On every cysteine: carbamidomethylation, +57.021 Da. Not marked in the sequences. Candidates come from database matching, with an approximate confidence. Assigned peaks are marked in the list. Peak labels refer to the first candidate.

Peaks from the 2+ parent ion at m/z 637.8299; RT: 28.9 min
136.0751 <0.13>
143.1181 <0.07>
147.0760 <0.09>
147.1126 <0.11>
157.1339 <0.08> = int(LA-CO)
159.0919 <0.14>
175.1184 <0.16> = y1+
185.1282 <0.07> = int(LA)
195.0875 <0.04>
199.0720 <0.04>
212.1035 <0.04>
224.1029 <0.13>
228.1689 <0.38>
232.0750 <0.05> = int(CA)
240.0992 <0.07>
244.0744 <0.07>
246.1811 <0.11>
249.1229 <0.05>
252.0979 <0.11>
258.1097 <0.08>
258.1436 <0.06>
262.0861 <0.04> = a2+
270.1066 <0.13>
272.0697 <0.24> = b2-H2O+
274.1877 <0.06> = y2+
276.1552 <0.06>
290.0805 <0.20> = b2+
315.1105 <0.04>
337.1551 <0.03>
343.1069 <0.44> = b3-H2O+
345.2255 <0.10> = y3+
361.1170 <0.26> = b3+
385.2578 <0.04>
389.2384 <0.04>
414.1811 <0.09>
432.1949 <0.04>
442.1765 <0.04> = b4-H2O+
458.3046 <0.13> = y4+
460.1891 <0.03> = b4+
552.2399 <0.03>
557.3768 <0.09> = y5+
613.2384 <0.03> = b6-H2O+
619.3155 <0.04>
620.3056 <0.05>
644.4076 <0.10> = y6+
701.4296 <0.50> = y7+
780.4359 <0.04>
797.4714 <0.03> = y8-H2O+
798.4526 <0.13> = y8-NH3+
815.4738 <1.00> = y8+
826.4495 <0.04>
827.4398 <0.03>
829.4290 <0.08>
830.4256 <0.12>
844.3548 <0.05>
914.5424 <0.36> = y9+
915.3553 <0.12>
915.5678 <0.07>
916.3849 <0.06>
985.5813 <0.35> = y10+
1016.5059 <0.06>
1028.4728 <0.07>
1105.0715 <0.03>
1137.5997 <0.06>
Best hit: ECAVNGSVLAVR
Assignment confidence: very strong
Modifications: only the fixed ones | Mass error: +0.3 ppm | Bond coverage: 10 of 11 | Measured neutral mass: 1273.645 Da

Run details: Derived from Equus caballus. Conditions of this sample: material: spermatozoa (semen pellet). enzyme=trypsin. For these measurements the instrument was Q Exactive HF and fragmentation was done by HCD.